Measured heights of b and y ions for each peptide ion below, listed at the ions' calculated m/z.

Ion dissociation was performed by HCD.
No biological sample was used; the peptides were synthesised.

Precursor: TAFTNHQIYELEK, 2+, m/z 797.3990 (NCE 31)
147.11 75 y1
173.09 54 b2
276.16 56 y2
320.16 29 b3
389.24 61 y3
400.69 3 b7^2
421.21 8 b4
457.23 4 b8^2
518.28 28 y4
530.28 27 y8^2
535.25 10 b5
538.76 6 b9^2
587.30 16 y9^2
603.28 15 b10^2
637.82 35 y10^2
659.82 3 b11^2
672.31 36 b6
681.35 55 y5
711.36 100 y11^2
724.35 4 b12^2
746.88 25 y12^2
794.43 41 y6
800.37 64 b7
913.45 74 b8
922.49 42 y7
1059.55 58 y8
1076.52 37 b9
1173.59 37 y9
1205.56 77 b10
1274.64 42 y10
1318.64 28 b11
1421.71 14 y11
1447.69 18 b12

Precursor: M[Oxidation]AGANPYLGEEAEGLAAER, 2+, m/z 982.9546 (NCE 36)
175.12 31 y1
219.08 66 b2
276.10 34 b3
347.14 22 b4
446.24 15 y4
461.18 11 b5
558.23 4 b6
616.34 45 y6
745.38 10 y7
816.42 25 y8
945.46 27 y9
1074.51 7 y10
1131.53 100 y11
1244.61 45 y12
1407.68 15 y13
1504.73 84 y14
1618.77 9 y15

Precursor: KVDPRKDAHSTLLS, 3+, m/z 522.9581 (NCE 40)
106.05 25 y1
110.07 26 imm. H
219.13 20 y2
228.17 7 b2
343.20 100 b3
486.26 7 y9^2
524.29 12 b9^2
567.80 6 b10^2
612.84 6 y11^2
618.33 23 b11^2
657.36 5 y6
674.87 15 b12^2
839.47 3 b7
910.51 2 b8

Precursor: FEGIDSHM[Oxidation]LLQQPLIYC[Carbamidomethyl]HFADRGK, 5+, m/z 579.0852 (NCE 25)
147.11 3 y1
159.09 1 y4^3
277.12 16 b2
334.14 4 b3
360.24 2 y3
415.72 1 y7^2
422.87 3 y10^3
447.22 1 b4
467.19 4 b8^2
475.26 2 y4
492.92 37 y12^3
495.73 6 y8^2
523.73 20 b9^2
546.30 5 y5
562.25 3 b5
577.26 29 y9^2
580.28 20 b10^2
633.81 66 y10^2
644.31 21 b11^2
690.35 22 y11^2
693.37 5 y6
708.33 15 b12^2
738.87 100 y12^2
802.90 3 y13^2
830.43 3 y7
866.93 2 y14^2
990.46 2 y8
1046.46 5 b9
1153.52 2 y9
1159.55 5 b10
1287.60 2 b11

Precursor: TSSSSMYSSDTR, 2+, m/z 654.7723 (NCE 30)
175.12 12 y1
189.09 41 b2
276.17 48 y2
391.19 4 y3
478.23 15 y4
565.26 63 y5
728.32 100 y6
859.36 63 y7
946.39 77 y8
1033.43 51 y9
1120.46 64 y10
1207.49 5 y11

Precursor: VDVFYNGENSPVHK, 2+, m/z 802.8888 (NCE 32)
147.11 12 y1
215.10 59 b2
284.17 33 y2
314.17 89 b3
383.24 4 y3
461.24 10 b4
480.29 45 y4
491.24 5 y9^2
567.32 18 y5
572.77 7 y10^2
624.30 4 b5
646.31 14 y11^2
681.37 19 y6
753.35 3 y13^2
810.41 10 y7
867.43 61 y8
981.47 100 y9
1144.54 97 y10
1291.61 41 y11
1390.68 4 y12

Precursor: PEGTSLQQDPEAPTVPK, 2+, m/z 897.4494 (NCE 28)
147.11 5 y1
227.10 12 b2
244.17 100 y2
284.12 7 b3
343.23 6 y3
385.17 10 b4
444.28 1 y4
472.20 4 b5
541.33 31 y5
585.29 8 b6
612.37 11 y6
713.35 9 b7
784.40 2 y15^2
838.47 39 y8
841.41 8 b8
953.49 15 y9
956.43 35 b9
1081.55 11 y10
1182.53 6 b11
1209.61 11 y11
1253.56 17 b12
1322.70 4 y12
1409.73 5 y13
1451.66 4 b14
1510.77 1 y14
1550.73 10 b15
1567.80 3 y15

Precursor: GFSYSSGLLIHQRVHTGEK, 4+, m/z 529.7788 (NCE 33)
147.11 46 y1
205.10 30 b2
292.13 11 b3
333.18 7 y3
434.22 19 y4
496.62 10 y13^3
546.29 27 y9^2
554.64 14 y15^3
571.28 9 y5
602.83 23 y10^2
614.32 8 b17^3
659.37 46 y11^2
744.43 33 y13^2
787.94 33 y14^2
831.46 100 y15^2
1091.57 8 y9

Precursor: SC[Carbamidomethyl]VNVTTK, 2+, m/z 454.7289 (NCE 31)
147.11 31 y1
248.07 62 b2
248.16 24 y2
331.20 4 y6^2
347.14 5 b3
349.21 45 y3
411.21 18 y7^2
448.28 15 y4
461.18 3 b4
560.25 1 b5
562.32 75 y5
661.39 100 y6
821.42 7 y7

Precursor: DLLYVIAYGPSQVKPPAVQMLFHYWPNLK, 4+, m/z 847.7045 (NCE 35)
147.11 16 y1
229.12 100 b2
236.15 4 y4^2
260.20 11 y2
329.19 4 y5^2
342.20 98 b3
374.24 6 y3
471.29 67 y4
479.25 10 y7^2
505.27 33 b4
552.78 4 y8^2
604.33 21 b5
657.37 19 y5
674.85 4 y10^2
788.41 7 y12^2
794.09 7 y20^3
813.10 14 y21^3
820.44 20 y6
867.45 21 y22^3
891.13 11 y23^3
920.98 40 y15^2
928.83 8 y24^3
957.49 18 y7
985.03 16 y16^2
1008.54 7 b9
1104.56 11 y8
1190.64 8 y20^2
1217.65 9 y9
1300.68 7 y22^2
1840.96 9 y15